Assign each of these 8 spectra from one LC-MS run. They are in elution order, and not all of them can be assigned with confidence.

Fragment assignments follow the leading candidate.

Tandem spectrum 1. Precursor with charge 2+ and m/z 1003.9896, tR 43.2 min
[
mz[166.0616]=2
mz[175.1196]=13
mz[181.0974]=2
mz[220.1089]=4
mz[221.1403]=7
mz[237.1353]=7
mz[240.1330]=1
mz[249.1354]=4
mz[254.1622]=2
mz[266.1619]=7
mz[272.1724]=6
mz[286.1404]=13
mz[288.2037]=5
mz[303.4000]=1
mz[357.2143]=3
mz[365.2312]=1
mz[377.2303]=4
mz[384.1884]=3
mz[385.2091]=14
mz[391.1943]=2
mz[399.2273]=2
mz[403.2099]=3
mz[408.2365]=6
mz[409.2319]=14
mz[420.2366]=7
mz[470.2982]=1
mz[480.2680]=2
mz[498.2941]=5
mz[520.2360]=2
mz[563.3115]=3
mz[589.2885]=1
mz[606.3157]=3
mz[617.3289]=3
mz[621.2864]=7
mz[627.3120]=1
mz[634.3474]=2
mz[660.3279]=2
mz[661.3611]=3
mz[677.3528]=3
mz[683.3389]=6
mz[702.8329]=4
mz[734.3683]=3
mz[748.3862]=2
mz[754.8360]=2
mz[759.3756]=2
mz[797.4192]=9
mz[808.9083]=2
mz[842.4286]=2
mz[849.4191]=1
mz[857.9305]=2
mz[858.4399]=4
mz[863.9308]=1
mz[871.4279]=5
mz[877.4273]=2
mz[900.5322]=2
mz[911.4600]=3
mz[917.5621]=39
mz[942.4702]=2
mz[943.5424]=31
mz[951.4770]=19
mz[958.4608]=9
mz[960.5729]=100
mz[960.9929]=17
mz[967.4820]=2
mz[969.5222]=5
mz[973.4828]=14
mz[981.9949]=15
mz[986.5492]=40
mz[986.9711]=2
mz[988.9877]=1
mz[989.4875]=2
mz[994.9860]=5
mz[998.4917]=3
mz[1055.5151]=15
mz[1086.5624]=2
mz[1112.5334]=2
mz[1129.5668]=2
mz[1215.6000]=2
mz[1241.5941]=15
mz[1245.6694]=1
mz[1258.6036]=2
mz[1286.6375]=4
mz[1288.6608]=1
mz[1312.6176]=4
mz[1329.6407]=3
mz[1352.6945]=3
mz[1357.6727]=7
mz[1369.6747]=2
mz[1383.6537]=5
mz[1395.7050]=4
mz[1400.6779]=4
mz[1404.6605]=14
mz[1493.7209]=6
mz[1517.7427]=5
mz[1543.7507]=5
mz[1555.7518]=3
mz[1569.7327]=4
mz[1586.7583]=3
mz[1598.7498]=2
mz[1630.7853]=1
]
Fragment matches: y1 (175.1196), y2 (272.1724), y3 (409.2319), y4 (480.2680), y5 (617.3289), b3 (286.1404), b4 (385.2091), b5 (498.2941), b6 (661.3611), b14 (1598.7498), y2-18 (254.1622), b9-18 (973.4828), a4 (357.2143), a5 (470.2982), prec-18^2+ (994.9860)
Top candidate: ADVVIYWGSNPM(cam)HAHPR (very weak); ADVVIYWGSNPMH(cam)AHPR (very weak)

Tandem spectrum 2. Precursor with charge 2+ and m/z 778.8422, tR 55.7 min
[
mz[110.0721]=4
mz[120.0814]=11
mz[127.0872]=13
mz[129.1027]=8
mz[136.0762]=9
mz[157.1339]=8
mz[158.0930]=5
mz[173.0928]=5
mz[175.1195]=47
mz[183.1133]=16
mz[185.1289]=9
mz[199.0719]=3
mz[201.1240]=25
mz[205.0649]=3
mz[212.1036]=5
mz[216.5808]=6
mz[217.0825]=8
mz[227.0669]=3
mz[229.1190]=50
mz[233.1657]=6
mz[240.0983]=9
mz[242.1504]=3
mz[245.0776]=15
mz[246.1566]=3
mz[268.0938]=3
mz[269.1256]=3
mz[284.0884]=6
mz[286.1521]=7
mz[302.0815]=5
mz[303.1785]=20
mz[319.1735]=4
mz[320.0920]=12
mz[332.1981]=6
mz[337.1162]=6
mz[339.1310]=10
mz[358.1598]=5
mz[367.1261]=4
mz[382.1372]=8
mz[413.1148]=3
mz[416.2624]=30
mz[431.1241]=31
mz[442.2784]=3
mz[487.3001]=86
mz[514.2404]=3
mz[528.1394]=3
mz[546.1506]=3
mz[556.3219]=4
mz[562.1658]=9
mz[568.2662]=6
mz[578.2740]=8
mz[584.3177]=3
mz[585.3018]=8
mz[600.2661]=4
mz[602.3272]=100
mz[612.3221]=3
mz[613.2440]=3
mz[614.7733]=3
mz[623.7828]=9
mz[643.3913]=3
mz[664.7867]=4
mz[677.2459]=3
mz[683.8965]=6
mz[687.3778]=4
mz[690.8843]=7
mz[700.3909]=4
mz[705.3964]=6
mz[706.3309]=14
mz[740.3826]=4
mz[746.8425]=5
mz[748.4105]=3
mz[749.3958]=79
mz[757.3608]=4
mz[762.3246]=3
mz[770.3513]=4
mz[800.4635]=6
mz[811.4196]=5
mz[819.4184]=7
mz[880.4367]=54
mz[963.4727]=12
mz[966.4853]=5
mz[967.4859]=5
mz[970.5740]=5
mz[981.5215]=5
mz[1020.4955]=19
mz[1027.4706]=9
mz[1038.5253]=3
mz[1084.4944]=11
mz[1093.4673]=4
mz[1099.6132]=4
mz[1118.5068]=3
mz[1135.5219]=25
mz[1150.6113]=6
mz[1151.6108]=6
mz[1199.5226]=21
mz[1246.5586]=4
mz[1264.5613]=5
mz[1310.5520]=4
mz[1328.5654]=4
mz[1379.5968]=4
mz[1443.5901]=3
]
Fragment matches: y1 (175.1195), y2 (303.1785), y3 (416.2624), y4 (487.3001), y5 (602.3272), y6 (749.3958), y7 (880.4367), y8 (1027.4706), y8^2+ (514.2404), y9 (1084.4944), y10 (1199.5226), y10^2+ (600.2661), y11 (1328.5654), y11^2+ (664.7867), y12 (1443.5901), b2 (229.1190), b3 (358.1598), b6 (677.2459), y1-17 (158.0930), y2-17 (286.1521), y5-18 (584.3177), y5-17 (585.3018), y8-64 (963.4727), y9-64 (1020.4955), y10-64 (1135.5219), y10-64^2+ (568.2662), y11-64 (1264.5613), y11-18 (1310.5520), y12-64 (1379.5968), b6-64 (613.2440), a2 (201.1240), prec-64^2+ (746.8425), AL-28 internal (157.1339), AL internal (185.1289), GM(ox) internal (205.0649), DE-28 internal (217.0825), DE-18 internal (227.0669), LQ internal (242.1504), DE internal (245.0776), N(deam)GM(ox) internal (320.0920), immonium F (120.0814)
Top candidate: LDEN(deam)GM(ox)MFDALQR (very strong)
Modified residues: deamidation on N4 and oxidation on M6
Error: +3.3 ppm

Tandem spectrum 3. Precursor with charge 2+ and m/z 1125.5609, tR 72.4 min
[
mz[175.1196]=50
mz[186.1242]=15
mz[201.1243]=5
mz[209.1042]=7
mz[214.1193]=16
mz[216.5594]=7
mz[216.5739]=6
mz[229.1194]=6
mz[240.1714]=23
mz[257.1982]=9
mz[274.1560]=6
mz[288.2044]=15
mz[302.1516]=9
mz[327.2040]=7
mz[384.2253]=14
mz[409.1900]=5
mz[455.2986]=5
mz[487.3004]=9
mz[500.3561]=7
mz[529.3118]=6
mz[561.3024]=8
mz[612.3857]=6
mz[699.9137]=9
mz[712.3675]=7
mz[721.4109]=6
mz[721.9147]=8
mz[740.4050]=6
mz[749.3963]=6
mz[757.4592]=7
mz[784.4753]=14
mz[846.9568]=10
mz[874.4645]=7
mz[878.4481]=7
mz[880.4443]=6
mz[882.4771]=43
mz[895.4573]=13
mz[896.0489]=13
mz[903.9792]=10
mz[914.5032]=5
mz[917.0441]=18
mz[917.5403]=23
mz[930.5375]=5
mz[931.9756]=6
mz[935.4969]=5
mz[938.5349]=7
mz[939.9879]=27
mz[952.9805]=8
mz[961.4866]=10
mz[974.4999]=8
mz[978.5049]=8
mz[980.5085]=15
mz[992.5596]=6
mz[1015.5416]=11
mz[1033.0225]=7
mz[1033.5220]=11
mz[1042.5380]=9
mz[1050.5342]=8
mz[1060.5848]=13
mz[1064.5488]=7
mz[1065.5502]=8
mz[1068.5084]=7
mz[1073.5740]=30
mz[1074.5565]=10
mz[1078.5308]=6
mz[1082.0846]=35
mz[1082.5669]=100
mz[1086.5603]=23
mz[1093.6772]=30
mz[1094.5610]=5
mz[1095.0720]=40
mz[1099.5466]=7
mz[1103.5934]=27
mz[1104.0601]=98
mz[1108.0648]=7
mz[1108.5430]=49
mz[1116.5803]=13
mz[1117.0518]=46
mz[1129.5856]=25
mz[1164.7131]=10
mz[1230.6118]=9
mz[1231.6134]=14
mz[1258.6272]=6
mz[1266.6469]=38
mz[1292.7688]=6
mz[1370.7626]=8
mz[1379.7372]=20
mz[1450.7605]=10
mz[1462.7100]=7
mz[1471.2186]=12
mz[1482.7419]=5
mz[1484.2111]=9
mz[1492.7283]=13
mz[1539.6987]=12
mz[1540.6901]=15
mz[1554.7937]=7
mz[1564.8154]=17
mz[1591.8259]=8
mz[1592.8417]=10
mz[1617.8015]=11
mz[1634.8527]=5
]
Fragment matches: none made
Top candidate: unidentified

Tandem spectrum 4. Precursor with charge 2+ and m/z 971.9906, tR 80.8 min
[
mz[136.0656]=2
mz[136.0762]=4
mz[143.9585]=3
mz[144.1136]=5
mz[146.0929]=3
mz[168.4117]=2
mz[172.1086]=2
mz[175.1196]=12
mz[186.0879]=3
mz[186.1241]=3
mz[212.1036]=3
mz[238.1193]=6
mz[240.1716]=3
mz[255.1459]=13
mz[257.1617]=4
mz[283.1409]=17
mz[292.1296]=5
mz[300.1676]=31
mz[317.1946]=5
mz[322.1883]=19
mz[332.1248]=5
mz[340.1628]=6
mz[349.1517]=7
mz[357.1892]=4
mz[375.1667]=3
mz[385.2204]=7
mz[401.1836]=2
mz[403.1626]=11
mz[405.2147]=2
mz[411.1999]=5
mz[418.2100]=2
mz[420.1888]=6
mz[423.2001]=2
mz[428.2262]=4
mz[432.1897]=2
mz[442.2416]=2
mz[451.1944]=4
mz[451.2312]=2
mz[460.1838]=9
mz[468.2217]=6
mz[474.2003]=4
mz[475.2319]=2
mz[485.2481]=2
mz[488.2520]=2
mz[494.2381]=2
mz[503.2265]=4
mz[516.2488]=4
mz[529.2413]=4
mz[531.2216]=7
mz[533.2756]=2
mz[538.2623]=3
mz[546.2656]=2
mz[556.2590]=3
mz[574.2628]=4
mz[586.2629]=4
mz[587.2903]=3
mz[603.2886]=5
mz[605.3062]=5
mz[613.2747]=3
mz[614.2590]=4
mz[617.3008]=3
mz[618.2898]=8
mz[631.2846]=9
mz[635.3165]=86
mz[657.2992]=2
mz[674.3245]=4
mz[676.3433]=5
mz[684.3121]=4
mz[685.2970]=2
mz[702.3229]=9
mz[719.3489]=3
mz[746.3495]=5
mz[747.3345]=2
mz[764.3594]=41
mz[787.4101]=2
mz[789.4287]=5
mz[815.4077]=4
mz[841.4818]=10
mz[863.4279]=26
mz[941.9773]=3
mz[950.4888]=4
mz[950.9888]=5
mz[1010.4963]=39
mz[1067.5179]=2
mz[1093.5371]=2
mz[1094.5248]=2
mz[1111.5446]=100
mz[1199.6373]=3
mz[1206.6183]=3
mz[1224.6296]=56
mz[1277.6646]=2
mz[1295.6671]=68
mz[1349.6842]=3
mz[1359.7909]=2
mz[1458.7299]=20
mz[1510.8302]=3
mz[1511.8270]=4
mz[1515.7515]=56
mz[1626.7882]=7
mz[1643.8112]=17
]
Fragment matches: y1 (175.1196), y2 (322.1883), y3 (451.2312), y4 (538.2623), y5 (635.3165), y6 (764.3594), y7 (863.4279), y8 (1010.4963), y9 (1111.5446), y10 (1224.6296), y11 (1295.6671), y12 (1458.7299), y13 (1515.7515), y14 (1643.8112), b3 (300.1676), b4 (428.2262), b5 (485.2481), b7 (719.3489), y5-18 (617.3008), y5-17 (618.2898), y6-18 (746.3495), y6-17 (747.3345), y9-18 (1093.5371), y9-17 (1094.5248), y10-18 (1206.6183), y11-18 (1277.6646), y14-17 (1626.7882), b3-17 (283.1409), b4-17 (411.1999), b5-17 (468.2217), b6-17 (631.2846), b7-17 (702.3229), b8-17 (815.4077), QG internal (186.0879), GYA internal (292.1296), QGY internal (349.1517), GK(carb)Q internal (357.1892), GYAI internal (405.2147), QGYA internal (420.1888), immonium Y (136.0762)
Top candidate: AGK(carb)QGYAITFVEPSEFR (strong)
Modified residues: carbamylation on K3
Error: +4.2 ppm

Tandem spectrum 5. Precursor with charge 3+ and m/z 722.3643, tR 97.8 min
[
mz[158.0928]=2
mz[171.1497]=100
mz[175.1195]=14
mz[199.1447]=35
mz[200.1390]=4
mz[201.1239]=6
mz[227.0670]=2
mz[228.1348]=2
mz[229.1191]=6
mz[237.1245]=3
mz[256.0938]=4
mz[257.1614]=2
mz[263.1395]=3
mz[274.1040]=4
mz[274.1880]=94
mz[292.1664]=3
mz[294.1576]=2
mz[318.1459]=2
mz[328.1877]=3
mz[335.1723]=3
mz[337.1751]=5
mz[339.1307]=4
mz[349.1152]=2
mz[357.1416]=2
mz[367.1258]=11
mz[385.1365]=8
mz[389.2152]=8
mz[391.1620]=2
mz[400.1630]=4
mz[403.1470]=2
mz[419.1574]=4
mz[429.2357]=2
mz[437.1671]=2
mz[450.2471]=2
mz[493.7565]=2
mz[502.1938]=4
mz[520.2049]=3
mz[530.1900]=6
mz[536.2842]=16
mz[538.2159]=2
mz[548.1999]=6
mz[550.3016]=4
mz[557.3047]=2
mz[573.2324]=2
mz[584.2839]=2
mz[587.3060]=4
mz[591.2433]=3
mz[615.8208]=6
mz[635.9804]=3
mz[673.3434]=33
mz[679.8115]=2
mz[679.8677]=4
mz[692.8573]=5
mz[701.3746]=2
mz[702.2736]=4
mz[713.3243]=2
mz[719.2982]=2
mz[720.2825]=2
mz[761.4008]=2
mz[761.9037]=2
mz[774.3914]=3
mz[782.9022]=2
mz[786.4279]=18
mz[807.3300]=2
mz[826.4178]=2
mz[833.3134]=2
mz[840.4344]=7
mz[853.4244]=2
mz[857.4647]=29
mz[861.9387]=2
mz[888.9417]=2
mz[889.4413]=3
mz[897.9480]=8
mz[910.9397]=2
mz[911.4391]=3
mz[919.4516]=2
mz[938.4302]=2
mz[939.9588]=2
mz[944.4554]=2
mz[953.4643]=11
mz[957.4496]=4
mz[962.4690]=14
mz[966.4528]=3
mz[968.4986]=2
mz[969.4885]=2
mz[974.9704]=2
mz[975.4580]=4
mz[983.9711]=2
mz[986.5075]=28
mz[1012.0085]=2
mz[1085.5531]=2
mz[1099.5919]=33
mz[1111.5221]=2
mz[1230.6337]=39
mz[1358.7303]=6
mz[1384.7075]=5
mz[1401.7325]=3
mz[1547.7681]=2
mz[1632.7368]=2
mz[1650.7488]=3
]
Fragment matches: y1 (175.1195), y2 (274.1880), y3 (389.2152), y4 (536.2842), y5 (673.3434), y5^2+ (337.1751), y6 (786.4279), y7 (857.4647), y7^2+ (429.2357), y8 (986.5075), y8^2+ (493.7565), y9 (1099.5919), y9^2+ (550.3016), y16^2+ (983.9711), b2 (199.1447), b3 (328.1877), b8 (919.4516), b15^2+ (888.9417), y1-17 (158.0928), y2-17 (257.1614), y7-17 (840.4344), y8-18 (968.4986), y8-17 (969.4885), y11-18 (1384.7075), y11-18^2+ (692.8573), y12-18 (1547.7681), y12-18^2+ (774.3914), y14-18^2+ (853.4244), y15-17^2+ (910.9397), y16-18^2+ (974.9704), y16-17^2+ (975.4580), a2 (171.1497), VE-28 internal (201.1239), VE internal (229.1191), HFD internal (400.1630), b15^2+ 13C (889.4413), y15-17^2+ 13C (911.4391)
Top candidate: VVENGTYK(fo)M(ox)LEALHFDVR (moderate); VVENGT(fo)YKM(ox)LEALHFDVR (very weak)
Organism: Methanococcus maripaludis

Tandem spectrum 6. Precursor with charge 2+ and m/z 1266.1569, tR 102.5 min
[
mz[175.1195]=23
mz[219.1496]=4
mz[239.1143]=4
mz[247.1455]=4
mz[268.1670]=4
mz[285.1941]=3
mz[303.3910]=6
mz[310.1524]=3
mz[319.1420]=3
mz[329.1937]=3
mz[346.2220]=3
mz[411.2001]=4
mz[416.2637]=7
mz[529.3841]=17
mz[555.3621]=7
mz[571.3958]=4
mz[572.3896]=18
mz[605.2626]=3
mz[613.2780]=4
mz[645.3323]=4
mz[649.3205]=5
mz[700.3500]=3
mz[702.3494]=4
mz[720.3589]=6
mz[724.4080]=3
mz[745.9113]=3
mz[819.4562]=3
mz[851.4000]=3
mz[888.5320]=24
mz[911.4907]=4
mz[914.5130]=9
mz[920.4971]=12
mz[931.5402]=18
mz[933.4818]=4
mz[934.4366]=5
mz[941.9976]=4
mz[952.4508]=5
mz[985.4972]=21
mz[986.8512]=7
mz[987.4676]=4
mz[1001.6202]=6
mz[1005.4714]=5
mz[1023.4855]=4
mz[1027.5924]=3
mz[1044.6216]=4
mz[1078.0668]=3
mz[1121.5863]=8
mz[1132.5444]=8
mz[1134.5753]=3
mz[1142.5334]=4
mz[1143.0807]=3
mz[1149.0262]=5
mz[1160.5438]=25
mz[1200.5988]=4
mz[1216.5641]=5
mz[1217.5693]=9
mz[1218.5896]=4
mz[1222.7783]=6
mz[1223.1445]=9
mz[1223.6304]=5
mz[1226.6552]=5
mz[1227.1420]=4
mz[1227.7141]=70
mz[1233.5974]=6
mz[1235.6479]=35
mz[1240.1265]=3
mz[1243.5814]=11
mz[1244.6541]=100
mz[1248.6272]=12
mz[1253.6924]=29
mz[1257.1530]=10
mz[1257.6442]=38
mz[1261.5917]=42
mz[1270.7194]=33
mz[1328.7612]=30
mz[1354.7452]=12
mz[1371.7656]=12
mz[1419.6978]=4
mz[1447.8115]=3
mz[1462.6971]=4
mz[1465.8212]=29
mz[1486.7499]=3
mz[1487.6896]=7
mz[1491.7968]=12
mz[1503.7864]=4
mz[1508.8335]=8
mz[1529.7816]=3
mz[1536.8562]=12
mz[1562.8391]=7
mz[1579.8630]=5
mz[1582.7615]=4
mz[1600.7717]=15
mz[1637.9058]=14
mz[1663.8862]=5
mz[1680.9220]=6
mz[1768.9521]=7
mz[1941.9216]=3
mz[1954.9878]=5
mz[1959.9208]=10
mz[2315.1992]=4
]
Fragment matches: y1 (175.1195), y2 (346.2220), y4 (572.3896), y7 (931.5402), y8 (1044.6216), y10 (1270.7194), y11 (1371.7656), y12 (1508.8335), y13 (1579.8630), y14 (1680.9220), y16^2+ (941.9976), y20^2+ (1143.0807), b2 (247.1455), b6 (649.3205), b7 (720.3589), b8 (851.4000), b9 (952.4508), b10 (1023.4855), b11 (1160.5438), b12 (1261.5917), b14 (1487.6896), b15 (1600.7717), b18 (1959.9208), y2-17 (329.1937), y4-17 (555.3621), y7-17 (914.5130), y8-17 (1027.5924), y10-17 (1253.6924), y11-17 (1354.7452), y12-17 (1491.7968), y12-18^2+ (745.9113), y13-17 (1562.8391), y14-17 (1663.8862), y16-17^2+ (933.4818), y20-17^2+ (1134.5753), b7-18 (702.3494), b9-18 (934.4366), b10-18 (1005.4714), b11-18 (1142.5334), b12-18 (1243.5814), b15-18 (1582.7615), b18-18 (1941.9216), a2 (219.1496), a11 (1132.5444), a12 (1233.5974), prec-18^2+ (1257.1530), prec-17^2+ (1257.6442), HT internal (239.1143), IK(carb) internal (285.1941), TAH internal (310.1524), TAHT internal (411.2001)
Top candidate: FVSSLDAMTAHTPEIPFDLIK(carb)R (strong)
Modified residues: carbamylation on K21
Error: +4.0 ppm
Organism: Methanococcus maripaludis

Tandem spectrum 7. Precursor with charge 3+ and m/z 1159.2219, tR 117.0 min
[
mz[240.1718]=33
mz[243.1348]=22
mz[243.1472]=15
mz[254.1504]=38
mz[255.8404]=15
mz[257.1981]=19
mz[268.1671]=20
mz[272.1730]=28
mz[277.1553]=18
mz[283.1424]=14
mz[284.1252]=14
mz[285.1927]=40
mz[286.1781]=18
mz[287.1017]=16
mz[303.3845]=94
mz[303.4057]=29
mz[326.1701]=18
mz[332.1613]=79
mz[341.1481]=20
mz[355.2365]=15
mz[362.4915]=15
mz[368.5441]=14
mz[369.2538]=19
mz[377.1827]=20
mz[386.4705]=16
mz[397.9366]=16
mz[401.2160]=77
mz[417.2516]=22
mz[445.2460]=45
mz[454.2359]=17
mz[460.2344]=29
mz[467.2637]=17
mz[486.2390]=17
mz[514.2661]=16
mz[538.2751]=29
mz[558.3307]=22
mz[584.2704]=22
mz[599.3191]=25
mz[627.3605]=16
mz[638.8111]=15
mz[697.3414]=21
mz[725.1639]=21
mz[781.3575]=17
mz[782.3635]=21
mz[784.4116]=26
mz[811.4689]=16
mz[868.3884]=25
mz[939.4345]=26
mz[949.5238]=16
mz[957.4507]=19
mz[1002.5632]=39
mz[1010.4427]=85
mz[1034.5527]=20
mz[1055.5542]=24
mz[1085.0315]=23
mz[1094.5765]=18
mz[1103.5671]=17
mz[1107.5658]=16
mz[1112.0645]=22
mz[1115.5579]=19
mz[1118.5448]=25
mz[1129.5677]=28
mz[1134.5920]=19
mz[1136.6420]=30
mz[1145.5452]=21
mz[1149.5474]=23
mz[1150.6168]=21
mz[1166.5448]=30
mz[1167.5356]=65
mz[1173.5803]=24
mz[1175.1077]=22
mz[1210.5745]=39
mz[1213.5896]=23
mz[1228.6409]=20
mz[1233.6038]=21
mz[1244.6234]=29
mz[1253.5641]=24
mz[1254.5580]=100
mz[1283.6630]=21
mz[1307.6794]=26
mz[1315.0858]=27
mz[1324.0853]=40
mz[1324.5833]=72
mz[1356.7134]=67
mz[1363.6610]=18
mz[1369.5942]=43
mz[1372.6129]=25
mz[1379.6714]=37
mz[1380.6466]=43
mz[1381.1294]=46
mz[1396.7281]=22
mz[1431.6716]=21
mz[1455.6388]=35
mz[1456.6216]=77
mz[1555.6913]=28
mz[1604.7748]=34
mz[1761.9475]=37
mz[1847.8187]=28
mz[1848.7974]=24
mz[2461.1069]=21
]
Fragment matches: y3 (401.2160), y4 (538.2751), y6 (781.3575), y7 (868.3884), y8 (939.4345), y10 (1167.5356), y10^2+ (584.2704), y11 (1254.5580), y12 (1369.5942), y13 (1456.6216), y14 (1555.6913), y16 (1847.8187), y22 (2461.1069), y24^2+ (1324.0853), y25^2+ (1380.6466), y24-18^2+ (1315.0858), b3-18 (254.1504), b8-18 (811.4689), PAY internal (332.1613), PAYL internal (445.2460), PAYLI internal (558.3307), y24^2+ 13C (1324.5833)
Top candidate: VTAPAYLISVAENDAIEYVSN(deam)SPMASENHPER (strong)
Modified residues: deamidation on N21
Error: +5.4 ppm
Organism: Methanococcus maripaludis

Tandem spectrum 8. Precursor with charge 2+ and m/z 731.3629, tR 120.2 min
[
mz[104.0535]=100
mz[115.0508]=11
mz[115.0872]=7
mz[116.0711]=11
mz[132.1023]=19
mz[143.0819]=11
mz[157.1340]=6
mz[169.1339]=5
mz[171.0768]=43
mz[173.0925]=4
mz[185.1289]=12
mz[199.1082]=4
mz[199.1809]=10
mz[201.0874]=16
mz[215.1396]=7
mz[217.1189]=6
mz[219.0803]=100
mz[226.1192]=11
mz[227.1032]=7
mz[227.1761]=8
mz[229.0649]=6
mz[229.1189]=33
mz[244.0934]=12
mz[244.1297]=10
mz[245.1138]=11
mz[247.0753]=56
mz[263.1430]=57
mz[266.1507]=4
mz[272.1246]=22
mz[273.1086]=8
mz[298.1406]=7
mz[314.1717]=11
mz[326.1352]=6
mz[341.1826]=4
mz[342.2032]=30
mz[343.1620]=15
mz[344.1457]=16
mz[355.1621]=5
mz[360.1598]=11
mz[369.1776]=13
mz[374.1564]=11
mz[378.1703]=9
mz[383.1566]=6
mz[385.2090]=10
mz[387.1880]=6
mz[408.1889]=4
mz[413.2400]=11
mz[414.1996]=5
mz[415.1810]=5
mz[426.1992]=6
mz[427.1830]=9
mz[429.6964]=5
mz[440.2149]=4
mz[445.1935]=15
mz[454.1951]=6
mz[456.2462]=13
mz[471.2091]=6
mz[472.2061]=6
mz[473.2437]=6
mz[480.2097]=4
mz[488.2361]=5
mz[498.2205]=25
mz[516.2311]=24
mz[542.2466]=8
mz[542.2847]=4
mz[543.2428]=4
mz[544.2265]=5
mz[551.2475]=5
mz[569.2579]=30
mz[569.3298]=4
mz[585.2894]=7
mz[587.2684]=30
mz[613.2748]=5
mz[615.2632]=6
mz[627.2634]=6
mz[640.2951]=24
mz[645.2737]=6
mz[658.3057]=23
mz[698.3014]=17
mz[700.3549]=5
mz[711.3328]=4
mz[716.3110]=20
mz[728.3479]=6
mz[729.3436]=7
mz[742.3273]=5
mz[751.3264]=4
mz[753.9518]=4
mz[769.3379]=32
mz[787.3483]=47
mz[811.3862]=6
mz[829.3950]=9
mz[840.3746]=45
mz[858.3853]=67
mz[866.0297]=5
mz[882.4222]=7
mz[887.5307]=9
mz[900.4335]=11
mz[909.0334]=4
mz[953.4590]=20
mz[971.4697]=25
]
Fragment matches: y1 (132.1023), y2 (263.1430), y3 (378.1703), b2 (143.0819), b3 (244.1297), b4 (387.1880), b5 (516.2311), b6 (587.2684), b7 (658.3057), b8 (787.3483), b9 (858.3853), b10 (971.4697), y3-18 (360.1598), y4-18 (473.2437), b3-18 (226.1192), b4-18 (369.1776), b5-18 (498.2205), b6-18 (569.2579), b7-18 (640.2951), b8-18 (769.3379), b9-18 (840.3746), b10-18 (953.4590), a2 (115.0872), a5 (488.2361), AL-28 internal (157.1340), AT internal (173.0925), AL internal (185.1289), LI-28 internal (199.1809), EA internal (201.0874), TE(me)-28 internal (217.1189), DM-28 internal (219.0803), TE(me)-18 internal (227.1032), LI internal (227.1761), ID internal (229.1189), TE(me) internal (245.1138), DM internal (247.0753), EAA internal (272.1246), E(me)E internal (273.1086), EAL internal (314.1717), E(me)EA-18 internal (326.1352), LID internal (342.2032), AAEA internal (343.1620), E(me)EA internal (344.1457), TE(me)E internal (374.1564), AEAL internal (385.2090), ALID internal (413.2400), E(me)EAA internal (415.1810), ATE(me)E internal (445.1935), immonium M (104.0535)
Top candidate: AATE(me)EAAEALIDML (strong)
Modified residues: methylation on E4
Error: +3.0 ppm

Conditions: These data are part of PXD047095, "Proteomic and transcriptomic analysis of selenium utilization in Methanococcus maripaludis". The biological material was derived from Methanococcus maripaludis. Sample conditions: strain: JJ (DSM 2067); genome: CP026606; material: cells; medium: McSe medium. Protease used: trypsin. Tandem mass spectra were obtained on Q Exactive by means of HCD fragmentation.